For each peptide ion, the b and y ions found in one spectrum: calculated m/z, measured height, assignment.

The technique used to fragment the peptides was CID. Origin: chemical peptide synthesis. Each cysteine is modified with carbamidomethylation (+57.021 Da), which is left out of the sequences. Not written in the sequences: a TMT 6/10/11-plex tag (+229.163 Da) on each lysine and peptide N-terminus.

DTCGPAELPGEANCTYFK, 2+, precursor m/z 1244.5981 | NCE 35
• [376.276,30] y1
• [446.245,30] b2
• [523.344,80] y2
• [606.275,80] b3
• [663.297,90] b4
• [686.407,70] y3
• [760.350,30] b5
• [787.455,60] y4
• [831.387,150] b6
• [941.964,40] y15++
• [947.486,60] y5
• [960.429,739] b7
• [1061.529,100] y6
• [1072.503,40] y17++
• [1073.513,719] b8
• [1132.566,190] y7
• [1170.566,30] b9
• [1227.588,20] b10
• [1261.608,30] y8
• [1318.630,70] y9
• [1356.630,100] b11
• [1415.683,999] y10
• [1427.667,40] b12
• [1528.767,260] y11
• [1541.710,30] b13
• [1657.809,50] y12
• [1701.741,20] b14
• [1728.846,10] y13
• [1802.789,10] b15
• [1825.899,50] y14
• [1882.921,40] y15
• [1965.852,30] b16

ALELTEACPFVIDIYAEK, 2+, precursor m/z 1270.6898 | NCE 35
• [376.276,90] y1
• [414.291,90] b2
• [505.318,90] y2
• [543.334,410] b3
• [576.355,160] y3
• [656.418,330] b4
• [739.419,330] y4
• [757.466,240] b5
• [792.421,10] y11++
• [852.503,430] y5
• [886.508,599] b6
• [942.984,20] y14++
• [957.545,669] b7
• [967.530,300] y6
• [999.526,10] y15++
• [1064.048,10] y16++
• [1080.614,340] y7
• [1117.576,799] b8
• [1120.590,20] y17++
• [1179.682,110] y8
• [1214.629,60] b9
• [1326.751,60] y9
• [1361.697,110] b10
• [1423.803,999] y10
• [1460.766,180] b11
• [1573.850,170] b12
• [1583.834,509] y11
• [1654.871,360] y12
• [1688.877,240] b13
• [1783.914,190] y13
• [1801.961,80] b14
• [1884.961,230] y14
• [1965.024,50] b15
• [1998.046,80] y15

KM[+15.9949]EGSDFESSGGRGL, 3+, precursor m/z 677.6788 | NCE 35
• [561.797,799] b6++
• [633.331,599] y7
• [635.331,200] b7++
• [699.852,400] b8++
• [909.442,999] y9

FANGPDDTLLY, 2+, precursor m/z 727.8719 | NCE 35
• [295.165,357] y2
• [1047.495,214] b8
• [1160.578,999] b9